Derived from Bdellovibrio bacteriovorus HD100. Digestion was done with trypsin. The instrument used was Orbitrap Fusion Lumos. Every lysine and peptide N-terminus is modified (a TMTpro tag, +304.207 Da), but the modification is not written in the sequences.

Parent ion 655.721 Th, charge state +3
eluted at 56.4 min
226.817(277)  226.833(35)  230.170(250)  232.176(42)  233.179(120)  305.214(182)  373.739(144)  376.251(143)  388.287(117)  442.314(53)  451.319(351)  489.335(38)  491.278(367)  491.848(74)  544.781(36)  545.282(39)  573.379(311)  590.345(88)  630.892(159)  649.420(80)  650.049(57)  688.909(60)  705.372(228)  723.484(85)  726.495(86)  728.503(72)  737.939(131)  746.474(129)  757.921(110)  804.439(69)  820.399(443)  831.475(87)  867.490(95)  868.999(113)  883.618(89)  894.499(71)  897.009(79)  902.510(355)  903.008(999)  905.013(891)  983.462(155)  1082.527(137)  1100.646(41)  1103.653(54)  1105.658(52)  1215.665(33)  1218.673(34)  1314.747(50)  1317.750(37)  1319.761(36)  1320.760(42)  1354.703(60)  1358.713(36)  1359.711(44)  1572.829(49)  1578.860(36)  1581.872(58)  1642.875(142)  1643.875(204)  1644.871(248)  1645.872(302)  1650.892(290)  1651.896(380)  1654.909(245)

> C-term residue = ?
K, lysine.

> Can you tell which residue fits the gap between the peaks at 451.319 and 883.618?
The gap is 432.299, which matches lysine (K) with a TMTpro tag, residue mass 432.302.

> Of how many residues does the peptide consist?
Length: 9 residues.

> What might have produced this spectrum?
- ADVDDYVKK (confidence 99%)

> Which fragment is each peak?
mz,ion
451.319,y1
883.618,y2
442.314,y2^2
491.848,y3^2
573.379,y4^2
630.892,y5^2
737.939,y7^2
376.251,b1
491.278,b2
590.345,b3
705.372,b4
820.399,b5
983.462,b6
1082.527,b7
757.921,b8^2
650.049,parent-NH3^3
305.214,cleaved tag

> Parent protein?
Small ribosomal subunit protein bS1 (rpsA, Q6MP05), residues 562 to 570.

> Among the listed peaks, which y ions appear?
y1, y2, y3, y4, y5 and y7.